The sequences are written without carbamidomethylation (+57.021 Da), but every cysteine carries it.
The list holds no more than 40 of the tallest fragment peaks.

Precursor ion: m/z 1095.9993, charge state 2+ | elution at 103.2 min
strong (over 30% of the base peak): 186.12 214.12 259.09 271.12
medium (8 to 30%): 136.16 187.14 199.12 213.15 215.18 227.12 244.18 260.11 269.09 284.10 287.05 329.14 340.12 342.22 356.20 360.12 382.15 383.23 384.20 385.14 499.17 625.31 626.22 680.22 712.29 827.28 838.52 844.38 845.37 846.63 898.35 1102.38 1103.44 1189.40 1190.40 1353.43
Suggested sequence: unassigned

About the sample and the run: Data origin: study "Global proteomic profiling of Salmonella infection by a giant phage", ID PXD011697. Sampled organism(s): Salmonella phage SPN3US. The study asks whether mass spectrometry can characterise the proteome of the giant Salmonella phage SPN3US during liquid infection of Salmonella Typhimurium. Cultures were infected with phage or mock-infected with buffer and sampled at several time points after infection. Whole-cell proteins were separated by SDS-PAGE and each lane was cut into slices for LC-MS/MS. Recorded for this sample: material: cells; medium: M9CA medium with glucose. The peptides come from proteins digested with trypsin. These spectra were measured on Orbitrap Fusion Lumos. MS2 resolution: low (0.5 m/z tolerance).